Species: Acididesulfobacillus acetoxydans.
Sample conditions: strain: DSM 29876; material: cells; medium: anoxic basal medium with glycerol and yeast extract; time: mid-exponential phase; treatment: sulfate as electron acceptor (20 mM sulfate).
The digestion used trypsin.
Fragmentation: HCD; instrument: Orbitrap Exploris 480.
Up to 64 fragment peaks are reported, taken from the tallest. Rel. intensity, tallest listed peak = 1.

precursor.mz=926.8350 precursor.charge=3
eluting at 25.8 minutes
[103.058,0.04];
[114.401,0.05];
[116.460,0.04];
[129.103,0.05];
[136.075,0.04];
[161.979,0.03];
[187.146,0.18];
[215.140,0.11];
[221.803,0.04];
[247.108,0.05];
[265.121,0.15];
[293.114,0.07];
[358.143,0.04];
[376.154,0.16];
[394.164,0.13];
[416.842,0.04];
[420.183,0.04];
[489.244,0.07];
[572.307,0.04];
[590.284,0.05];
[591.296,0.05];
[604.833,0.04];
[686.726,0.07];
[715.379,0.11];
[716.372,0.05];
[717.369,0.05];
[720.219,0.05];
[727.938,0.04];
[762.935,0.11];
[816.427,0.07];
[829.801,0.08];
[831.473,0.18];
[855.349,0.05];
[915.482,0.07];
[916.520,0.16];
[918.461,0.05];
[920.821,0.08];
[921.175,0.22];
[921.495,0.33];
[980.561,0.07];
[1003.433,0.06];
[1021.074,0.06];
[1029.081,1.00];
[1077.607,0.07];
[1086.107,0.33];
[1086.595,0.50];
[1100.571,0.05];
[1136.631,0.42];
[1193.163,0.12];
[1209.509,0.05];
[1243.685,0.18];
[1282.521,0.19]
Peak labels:
y7 717.369
y8 816.427
y15^2 762.935
y16^2 831.473
y18^2 916.520
y19^2 980.561
y20^2 1029.081
y21^2 1086.107
y22^2 1136.631
y23^2 1193.163
y24^2 1243.685
b2 293.114
b3 394.164
y21-NH3^2 1077.607
b3-H2O 376.154
b4-H2O 489.244
b5-H2O 590.284
b20-H2O^2 1086.595
a2 265.121
parent-H2O^3 920.821
parent-NH3^3 921.175
internal-TL-CO 187.146
internal-TL 215.140
Y immonium 136.075
Putative IDs:
1) EYTLTNPQGLHARPASLLVQAAGQSR | strong
Molecular formula: C120H196N38O38 | Precursor mass error: +9.3 ppm | Protein: Phosphocarrier protein HPr (DEACI_3464, A0A8S0VYH7) | Location: 5-30 | Measured neutral mass: 2777.483 Da | Order taken from the database: E1-Y2, G9-L10, A12-L18, Q20-R26